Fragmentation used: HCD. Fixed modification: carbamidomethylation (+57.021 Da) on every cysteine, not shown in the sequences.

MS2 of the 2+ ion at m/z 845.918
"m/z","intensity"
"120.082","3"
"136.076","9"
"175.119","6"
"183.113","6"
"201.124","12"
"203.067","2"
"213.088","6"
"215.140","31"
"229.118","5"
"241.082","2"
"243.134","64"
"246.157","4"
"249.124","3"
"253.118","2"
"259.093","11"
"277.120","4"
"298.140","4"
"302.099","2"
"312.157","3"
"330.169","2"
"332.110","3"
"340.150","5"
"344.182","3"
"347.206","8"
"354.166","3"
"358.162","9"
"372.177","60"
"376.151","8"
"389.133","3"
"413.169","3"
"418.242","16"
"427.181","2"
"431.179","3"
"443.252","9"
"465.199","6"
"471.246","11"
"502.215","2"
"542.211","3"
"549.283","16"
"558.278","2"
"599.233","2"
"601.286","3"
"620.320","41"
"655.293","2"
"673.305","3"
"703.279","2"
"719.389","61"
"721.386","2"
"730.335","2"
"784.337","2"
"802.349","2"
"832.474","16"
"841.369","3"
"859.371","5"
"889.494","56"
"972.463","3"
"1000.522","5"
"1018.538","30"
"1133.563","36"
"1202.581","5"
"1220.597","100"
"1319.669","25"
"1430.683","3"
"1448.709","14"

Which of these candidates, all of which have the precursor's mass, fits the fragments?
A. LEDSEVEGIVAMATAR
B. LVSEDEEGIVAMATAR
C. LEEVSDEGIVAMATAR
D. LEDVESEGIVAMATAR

C fits best.

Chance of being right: 99%
Peak labels:
mz,ion
175.119,y1
201.124,internal EV-28
203.067,internal SD
215.140,a2
229.118,internal EV
241.082,internal EE-18
243.134,b2
246.157,y2
259.093,internal EE
302.099,internal DEG
332.110,internal SDE
340.150,internal EEV-18
344.182,a3
347.206,y3
354.166,b3-18
358.162,internal EEV
372.177,b3
389.133,internal SDEG
418.242,y4
431.179,internal EVSD
443.252,a4
471.246,b4
549.283,y5
558.278,b5
620.320,y6
655.293,b6-18
673.305,b6
719.389,y7
784.337,b7-18
802.349,b7
832.474,y8
859.371,b8
889.494,y9
972.463,b9
1000.522,y10-18
1018.538,y10
1133.563,y11
1202.581,y12-18
1220.597,y12
1319.669,y13
1448.709,y14